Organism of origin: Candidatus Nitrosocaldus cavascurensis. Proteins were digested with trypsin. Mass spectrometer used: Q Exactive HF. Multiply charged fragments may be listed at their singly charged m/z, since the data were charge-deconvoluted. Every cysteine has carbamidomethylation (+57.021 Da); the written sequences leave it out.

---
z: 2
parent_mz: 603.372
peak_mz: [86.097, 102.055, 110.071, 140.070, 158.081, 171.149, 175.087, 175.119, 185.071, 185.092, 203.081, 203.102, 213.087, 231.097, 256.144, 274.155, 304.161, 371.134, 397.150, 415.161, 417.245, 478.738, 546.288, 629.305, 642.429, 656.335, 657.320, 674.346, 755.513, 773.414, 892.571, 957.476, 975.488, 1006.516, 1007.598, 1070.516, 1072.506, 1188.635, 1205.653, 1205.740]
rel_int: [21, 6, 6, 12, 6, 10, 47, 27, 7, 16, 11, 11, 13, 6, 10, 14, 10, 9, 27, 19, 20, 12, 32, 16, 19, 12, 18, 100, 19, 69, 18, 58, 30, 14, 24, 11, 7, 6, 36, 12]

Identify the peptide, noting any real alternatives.
VVDHLIQLLR - 99%

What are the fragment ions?
y1 +R 175.119
y5 642.429
y6 +L 755.513
y7 +H 892.571
y8 +D 1007.598
a2 171.149
parent 1205.740
immonium L/I 86.097
immonium H 110.071